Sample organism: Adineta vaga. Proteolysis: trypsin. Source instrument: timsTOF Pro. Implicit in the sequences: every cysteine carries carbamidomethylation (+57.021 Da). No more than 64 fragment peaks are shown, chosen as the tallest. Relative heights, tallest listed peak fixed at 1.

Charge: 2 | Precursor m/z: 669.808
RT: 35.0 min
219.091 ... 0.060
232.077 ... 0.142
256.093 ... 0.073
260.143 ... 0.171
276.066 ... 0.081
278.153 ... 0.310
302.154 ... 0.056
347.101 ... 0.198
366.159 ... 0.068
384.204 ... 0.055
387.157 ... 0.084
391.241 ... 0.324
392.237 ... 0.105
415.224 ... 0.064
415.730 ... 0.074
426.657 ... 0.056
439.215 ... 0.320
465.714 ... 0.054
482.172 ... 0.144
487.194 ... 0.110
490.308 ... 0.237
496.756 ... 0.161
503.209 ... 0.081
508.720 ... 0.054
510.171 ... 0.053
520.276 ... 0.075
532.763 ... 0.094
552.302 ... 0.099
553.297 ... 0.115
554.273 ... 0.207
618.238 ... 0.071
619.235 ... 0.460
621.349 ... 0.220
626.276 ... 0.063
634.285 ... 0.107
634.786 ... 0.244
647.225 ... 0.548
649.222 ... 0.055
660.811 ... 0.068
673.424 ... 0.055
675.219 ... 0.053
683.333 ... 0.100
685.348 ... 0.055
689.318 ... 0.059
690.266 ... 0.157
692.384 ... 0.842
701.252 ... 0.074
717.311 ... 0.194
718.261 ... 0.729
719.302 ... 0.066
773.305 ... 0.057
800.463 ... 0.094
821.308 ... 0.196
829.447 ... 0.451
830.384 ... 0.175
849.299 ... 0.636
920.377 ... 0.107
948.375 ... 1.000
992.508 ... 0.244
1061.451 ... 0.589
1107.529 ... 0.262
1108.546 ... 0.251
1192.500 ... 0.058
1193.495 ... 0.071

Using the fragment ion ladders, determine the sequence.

The precursor at m/z 669.808 with charge 2+ has a neutral mass of 1337.601 Da.

y series (read from the C-terminus; start 19.018, water plus a proton):
y2 278.153: +259.135 = a gap that fits K + M (order open)
y3 391.241: +113.088 = L/I
y4 490.308: +99.067 = V
y5 621.349: +131.041 = M
y6 692.384: +71.035 = A
y7 829.447: +137.063 = H
y8 992.508: +163.061 = Y
y9 1107.529: +115.021 = D
From: last y ion; to: whole peptide (MH+); difference: 231.08 = a gap that fits A + C(+57.02) (order open)

From the N-terminus, the b series, with one proton (1.007) as its origin:
b2 232.077: +231.070 = a gap that fits A + C(+57.02) (order open)
b3 347.101: +115.024 = D
b4 510.171: +163.070 = Y
b5 647.225: +137.054 = H
b6 718.261: +71.036 = A
b7 849.299: +131.038 = M
b8 948.375: +99.076 = V
b9 1061.451: +113.076 = L/I
b10 1192.500: +131.049 = M
How far from the last b ion to MH+ minus water? 128.10 = K

From these steps alone: [231.070]DYHAMVLMK. Each L may be isoleucine.

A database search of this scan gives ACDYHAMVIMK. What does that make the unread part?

AC(+57.02) accounts for the 231.070 gap (calc. 231.068).
Total: 1337.593 Da calculated, 1337.601 Da from the precursor.

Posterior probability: 99%
Matched peaks: 278.153: y2, 391.241: y3, 490.308: y4, 621.349: y5, 692.384: y6, 829.447: y7, 415.224: y7^2+, 992.508: y8, 496.756: y8^2+, 1107.529: y9, 554.273: y9^2+, 634.285: y10^2+, 232.077: b2, 347.101: b3, 510.171: b4, 647.225: b5, 718.261: b6, 849.299: b7, 948.375: b8, 1061.451: b9, 1192.500: b10, 260.143: y2-18, 482.172: a4, 619.235: a5, 690.266: a6, 821.308: a7, 920.377: a8, 660.811: parent-18^2+, 276.066: internal-CD, 302.154: internal-AMV, 439.215: internal-HAMV, 487.194: internal-DYHA, 503.209: internal-YHAM, 1193.495: b10 M+1